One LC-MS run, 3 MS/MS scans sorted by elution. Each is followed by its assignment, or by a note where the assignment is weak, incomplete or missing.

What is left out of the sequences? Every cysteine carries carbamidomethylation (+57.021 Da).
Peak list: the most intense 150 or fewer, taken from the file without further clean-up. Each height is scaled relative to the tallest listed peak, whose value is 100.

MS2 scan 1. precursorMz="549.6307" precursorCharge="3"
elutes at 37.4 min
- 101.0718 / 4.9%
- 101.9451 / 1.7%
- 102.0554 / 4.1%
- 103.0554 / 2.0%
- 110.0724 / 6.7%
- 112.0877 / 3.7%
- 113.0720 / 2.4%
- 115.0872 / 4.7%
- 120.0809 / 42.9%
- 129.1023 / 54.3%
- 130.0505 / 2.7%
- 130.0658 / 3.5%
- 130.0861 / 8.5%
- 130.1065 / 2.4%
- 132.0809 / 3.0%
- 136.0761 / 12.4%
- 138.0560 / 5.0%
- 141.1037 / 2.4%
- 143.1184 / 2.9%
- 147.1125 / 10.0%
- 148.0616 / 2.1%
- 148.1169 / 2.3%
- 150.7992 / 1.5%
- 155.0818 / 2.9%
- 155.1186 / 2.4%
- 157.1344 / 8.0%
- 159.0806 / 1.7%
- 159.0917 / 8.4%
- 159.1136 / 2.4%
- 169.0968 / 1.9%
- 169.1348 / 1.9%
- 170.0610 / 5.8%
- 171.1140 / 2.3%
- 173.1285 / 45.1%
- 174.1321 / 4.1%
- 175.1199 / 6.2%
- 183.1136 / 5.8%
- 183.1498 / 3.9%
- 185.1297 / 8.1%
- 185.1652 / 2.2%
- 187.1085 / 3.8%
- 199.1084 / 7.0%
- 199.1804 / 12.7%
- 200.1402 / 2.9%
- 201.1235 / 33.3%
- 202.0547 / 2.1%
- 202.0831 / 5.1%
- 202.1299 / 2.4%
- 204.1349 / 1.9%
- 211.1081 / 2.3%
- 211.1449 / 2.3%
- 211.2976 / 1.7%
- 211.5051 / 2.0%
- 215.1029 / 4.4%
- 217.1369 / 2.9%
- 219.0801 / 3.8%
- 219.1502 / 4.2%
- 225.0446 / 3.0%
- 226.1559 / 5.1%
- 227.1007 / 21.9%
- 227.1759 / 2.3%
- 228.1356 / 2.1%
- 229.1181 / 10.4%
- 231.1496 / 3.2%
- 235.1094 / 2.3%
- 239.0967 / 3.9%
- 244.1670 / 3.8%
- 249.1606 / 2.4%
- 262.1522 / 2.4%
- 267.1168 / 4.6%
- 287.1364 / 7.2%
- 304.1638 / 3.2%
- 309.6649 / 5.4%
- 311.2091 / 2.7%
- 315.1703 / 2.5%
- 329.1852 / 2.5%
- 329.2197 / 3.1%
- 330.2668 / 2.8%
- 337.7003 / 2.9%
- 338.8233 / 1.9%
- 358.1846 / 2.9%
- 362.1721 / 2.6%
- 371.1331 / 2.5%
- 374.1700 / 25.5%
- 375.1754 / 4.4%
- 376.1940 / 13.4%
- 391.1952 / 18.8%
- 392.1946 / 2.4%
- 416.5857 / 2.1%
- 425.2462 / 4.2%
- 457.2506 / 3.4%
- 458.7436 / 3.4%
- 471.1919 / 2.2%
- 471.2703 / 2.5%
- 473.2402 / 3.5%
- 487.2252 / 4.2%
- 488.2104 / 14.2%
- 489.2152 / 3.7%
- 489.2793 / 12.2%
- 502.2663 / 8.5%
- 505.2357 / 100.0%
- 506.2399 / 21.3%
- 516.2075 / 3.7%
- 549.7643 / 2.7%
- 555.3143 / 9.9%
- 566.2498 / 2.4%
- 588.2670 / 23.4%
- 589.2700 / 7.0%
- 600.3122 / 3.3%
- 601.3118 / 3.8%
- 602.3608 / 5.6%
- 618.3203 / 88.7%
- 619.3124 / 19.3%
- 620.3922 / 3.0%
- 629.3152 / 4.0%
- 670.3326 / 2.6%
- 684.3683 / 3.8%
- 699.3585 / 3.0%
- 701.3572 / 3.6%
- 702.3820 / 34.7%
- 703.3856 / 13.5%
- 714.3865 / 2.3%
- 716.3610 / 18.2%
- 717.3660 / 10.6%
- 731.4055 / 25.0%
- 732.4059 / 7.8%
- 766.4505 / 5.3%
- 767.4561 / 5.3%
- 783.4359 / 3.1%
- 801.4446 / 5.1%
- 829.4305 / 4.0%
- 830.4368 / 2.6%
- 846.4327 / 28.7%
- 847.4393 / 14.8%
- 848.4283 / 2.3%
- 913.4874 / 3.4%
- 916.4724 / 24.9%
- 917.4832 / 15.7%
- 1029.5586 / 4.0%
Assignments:
* 102.0554 = Imm-E
* 112.0877 = Imm-R-NH3
* 120.0809 = Imm-F
* 130.0505 = y1-H2O
* 148.0616 = y1
* 173.1285 = a2
* 174.1321 = a2 iso1
* 183.1136 = b2-H2O
* 187.1085 = int. VD-CO
* 199.1084 = int. PE-CO
* 199.1804 = int. II-CO
* 200.1402 = int. IN-CO
* 201.1235 = b2
* 202.0831 = int. NS
* 215.1029 = int. VD
* 226.1559 = int. KP
* 227.1007 = int. PE
* 227.1759 = int. II
* 228.1356 = int. IN
* 229.1181 = int. DI
* 287.1364 = y2-NH3
* 304.1638 = y2
* 309.6649 = y5++
* 311.2091 = b3-H2O
* 329.2197 = b3
* 358.1846 = int. NSR
* 362.1721 = int. FVD
* 374.1700 = y3-NH3
* 375.1754 = y3-NH3 iso1
* 391.1952 = y3
* 392.1946 = y3 iso1
* 458.7436 = b8++
* 471.2703 = int. INSR
* 473.2402 = int. PEFV
* 487.2252 = y4-H2O
* 488.2104 = y4-NH3
* 489.2152 = y4-NH3 iso1
* 502.2663 = int. KPEF
* 505.2357 = y4
* 506.2399 = y4 iso1
* 555.3143 = b5
* 588.2670 = int. PEFVD
* 589.2700 = int. PEFVD iso1
* 600.3122 = y5-H2O
* 618.3203 = y5
* 684.3683 = b6-H2O
* 702.3820 = b6
* 703.3856 = b6 iso1
* 714.3865 = y6-NH3
* 731.4055 = y6
* 732.4059 = y6 iso1
* 783.4359 = b7-H2O
* 801.4446 = b7
* 846.4327 = y7
* 847.4393 = y7 iso1
* 916.4724 = b8
* 917.4832 = b8 iso1
* 1029.5586 = b9
Top hit: SLKPEFVDIINSRE
Confidence: 99%

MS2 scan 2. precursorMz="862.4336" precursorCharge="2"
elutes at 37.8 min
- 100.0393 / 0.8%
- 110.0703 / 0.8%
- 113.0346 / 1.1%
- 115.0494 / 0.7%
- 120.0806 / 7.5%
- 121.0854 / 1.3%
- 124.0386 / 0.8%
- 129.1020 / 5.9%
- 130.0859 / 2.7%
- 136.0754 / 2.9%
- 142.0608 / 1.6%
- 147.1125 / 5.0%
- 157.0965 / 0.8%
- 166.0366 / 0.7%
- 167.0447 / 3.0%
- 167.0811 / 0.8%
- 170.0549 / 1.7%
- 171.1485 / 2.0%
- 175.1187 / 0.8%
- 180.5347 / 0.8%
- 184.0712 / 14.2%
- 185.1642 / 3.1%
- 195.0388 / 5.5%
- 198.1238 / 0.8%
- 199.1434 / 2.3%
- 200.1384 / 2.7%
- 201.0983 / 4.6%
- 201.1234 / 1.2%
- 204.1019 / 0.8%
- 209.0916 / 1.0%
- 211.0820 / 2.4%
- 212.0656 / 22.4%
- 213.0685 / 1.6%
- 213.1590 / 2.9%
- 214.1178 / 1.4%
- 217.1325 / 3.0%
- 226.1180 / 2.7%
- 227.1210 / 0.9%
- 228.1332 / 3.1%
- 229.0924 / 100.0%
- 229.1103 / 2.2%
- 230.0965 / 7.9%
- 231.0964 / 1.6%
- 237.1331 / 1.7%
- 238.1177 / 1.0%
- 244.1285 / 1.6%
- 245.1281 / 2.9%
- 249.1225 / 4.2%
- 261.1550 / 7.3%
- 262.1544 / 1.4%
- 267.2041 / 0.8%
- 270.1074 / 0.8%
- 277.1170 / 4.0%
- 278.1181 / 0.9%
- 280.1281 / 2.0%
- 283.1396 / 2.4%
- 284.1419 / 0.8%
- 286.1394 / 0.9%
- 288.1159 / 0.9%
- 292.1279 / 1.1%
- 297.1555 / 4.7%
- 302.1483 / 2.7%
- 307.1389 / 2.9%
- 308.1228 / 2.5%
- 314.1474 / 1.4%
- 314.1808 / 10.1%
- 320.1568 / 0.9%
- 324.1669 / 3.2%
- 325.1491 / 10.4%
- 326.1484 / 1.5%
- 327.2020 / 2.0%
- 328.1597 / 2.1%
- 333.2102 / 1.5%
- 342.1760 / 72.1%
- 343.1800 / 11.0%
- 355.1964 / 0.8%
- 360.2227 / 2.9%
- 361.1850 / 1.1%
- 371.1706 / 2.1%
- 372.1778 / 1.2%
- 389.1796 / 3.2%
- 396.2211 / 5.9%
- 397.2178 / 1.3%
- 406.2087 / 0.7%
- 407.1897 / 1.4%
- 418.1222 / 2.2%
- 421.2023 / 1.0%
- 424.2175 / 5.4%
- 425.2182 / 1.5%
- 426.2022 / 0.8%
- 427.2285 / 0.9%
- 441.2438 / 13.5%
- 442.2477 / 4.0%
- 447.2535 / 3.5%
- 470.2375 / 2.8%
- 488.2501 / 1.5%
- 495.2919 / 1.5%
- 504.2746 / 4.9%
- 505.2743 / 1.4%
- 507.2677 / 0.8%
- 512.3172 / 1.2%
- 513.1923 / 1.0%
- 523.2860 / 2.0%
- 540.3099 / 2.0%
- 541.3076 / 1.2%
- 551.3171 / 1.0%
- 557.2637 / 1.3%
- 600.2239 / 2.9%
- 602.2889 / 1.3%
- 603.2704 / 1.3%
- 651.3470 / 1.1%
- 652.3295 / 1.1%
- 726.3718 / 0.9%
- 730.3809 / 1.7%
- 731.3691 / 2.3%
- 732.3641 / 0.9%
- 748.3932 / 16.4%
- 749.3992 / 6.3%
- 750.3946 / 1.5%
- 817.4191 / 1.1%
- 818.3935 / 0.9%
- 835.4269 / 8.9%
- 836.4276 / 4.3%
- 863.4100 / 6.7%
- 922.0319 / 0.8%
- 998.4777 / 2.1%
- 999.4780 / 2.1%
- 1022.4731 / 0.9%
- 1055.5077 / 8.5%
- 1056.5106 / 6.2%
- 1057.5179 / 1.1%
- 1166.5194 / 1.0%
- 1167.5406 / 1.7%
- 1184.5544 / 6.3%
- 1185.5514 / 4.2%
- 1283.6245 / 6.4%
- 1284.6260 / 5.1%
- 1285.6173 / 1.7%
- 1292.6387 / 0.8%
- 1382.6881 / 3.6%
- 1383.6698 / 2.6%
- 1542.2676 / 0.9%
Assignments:
* 115.0494 = int. GG
* 129.1020 = y1-H2O
* 130.0859 = y1-NH3
* 147.1125 = y1
* 185.1642 = int. VI-CO
* 201.0983 = a2
* 201.1234 = int. LS
* 211.0820 = b2-H2O
* 212.0656 = b2-NH3
* 213.0685 = b2-NH3 iso1
* 213.1590 = int. VI
* 214.1178 = int. NV
* 228.1332 = int. VAG
* 229.0924 = b2
* 230.0965 = b2 iso1
* 327.2020 = int. NVI
* 328.1597 = b3
* 424.2175 = b4-NH3
* 425.2182 = b4-NH3 iso1
* 441.2438 = b4
* 442.2477 = b4 iso1
* 512.3172 = a5
* 523.2860 = b5-NH3
* 540.3099 = b5
* 557.2637 = y11++
* 651.3470 = b7-NH3
* 748.3932 = y15++
* 1167.5406 = y12-NH3
* 1184.5544 = y12
* 1185.5514 = y12 iso1
* 1283.6245 = y13
* 1284.6260 = y13 iso1
Top hit: NNVIVAGGGAIEMELSK with a sodium ion in place of a proton (+21.982 Da) (unlocalised)
Confidence: 40%
Other candidates: something else (60%)

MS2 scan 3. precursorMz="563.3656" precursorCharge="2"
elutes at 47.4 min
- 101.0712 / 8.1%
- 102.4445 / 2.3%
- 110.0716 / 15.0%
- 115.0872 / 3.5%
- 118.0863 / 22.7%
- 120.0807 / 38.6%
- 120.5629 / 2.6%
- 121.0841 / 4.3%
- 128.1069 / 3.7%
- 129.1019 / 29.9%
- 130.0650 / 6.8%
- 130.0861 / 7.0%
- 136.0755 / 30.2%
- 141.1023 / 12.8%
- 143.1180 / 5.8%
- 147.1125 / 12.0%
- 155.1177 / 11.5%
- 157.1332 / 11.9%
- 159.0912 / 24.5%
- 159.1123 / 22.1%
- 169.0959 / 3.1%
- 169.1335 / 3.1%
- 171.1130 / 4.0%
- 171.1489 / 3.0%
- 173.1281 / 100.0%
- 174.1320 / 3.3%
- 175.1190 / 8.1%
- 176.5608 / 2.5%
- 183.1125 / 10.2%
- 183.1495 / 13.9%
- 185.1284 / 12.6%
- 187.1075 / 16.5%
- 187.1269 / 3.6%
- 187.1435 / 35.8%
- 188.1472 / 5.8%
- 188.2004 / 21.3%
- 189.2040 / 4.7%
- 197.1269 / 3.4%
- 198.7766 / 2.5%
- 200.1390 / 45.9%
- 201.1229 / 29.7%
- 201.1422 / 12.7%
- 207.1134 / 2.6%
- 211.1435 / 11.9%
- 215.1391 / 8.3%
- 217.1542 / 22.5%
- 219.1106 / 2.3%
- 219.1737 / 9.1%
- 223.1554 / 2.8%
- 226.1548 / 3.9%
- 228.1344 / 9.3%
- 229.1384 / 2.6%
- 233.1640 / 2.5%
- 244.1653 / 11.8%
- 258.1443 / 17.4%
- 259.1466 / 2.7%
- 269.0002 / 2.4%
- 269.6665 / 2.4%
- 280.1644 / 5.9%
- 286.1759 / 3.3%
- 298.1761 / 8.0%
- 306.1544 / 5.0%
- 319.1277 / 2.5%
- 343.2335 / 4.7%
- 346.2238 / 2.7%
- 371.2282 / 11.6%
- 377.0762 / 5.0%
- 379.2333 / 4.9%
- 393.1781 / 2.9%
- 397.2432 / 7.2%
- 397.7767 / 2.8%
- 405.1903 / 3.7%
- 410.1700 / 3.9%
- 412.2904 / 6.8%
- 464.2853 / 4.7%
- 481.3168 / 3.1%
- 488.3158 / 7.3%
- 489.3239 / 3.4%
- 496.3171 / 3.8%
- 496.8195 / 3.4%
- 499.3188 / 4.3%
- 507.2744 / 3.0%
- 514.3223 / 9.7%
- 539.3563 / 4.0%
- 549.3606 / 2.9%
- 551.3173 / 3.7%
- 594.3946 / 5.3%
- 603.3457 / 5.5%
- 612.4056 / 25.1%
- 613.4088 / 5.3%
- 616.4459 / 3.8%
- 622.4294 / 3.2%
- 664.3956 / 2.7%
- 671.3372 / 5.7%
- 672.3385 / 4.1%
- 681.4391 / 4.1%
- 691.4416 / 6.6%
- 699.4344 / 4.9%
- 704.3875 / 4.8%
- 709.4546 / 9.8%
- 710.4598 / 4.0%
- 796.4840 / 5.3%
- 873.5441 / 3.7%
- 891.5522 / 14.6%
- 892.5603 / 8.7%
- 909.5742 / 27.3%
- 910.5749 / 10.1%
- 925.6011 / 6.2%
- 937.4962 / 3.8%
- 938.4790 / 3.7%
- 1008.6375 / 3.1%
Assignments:
* 118.0863 = y1
* 173.1281 = a2
* 174.1320 = a2 iso1
* 183.1125 = b2-H2O
* 201.1229 = b2
* 217.1542 = y2
* 258.1443 = b3
* 259.1466 = b3 iso1
* 280.1644 = int. PIS-H2O
* 286.1759 = y3-H2O
* 298.1761 = int. PIS
* 343.2335 = a4
* 346.2238 = b7-H2O++
* 371.2282 = b4
* 397.2432 = int. PISV
* 412.2904 = int. LGLK
* 481.3168 = b5-H2O
* 496.3171 = y5-H2O
* 499.3188 = b5
* 514.3223 = y5
* 594.3946 = b6-H2O
* 612.4056 = b6
* 613.4088 = b6 iso1
* 691.4416 = b7-H2O
* 709.4546 = b7
* 710.4598 = b7 iso1
* 909.5742 = b9
* 910.5749 = b9 iso1
* 925.6011 = y9
* 1008.6375 = b10
Top hit: SLGLKLPISVV
Confidence: 99%

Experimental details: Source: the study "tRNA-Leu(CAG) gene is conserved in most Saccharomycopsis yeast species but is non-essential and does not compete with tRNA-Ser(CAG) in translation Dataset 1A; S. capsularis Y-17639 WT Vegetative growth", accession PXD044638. The sample analysed here came from Saccharomycopsis capsularis. Protease used: trypsin. For these measurements the instrument was Q Exactive and fragmentation was done by HCD.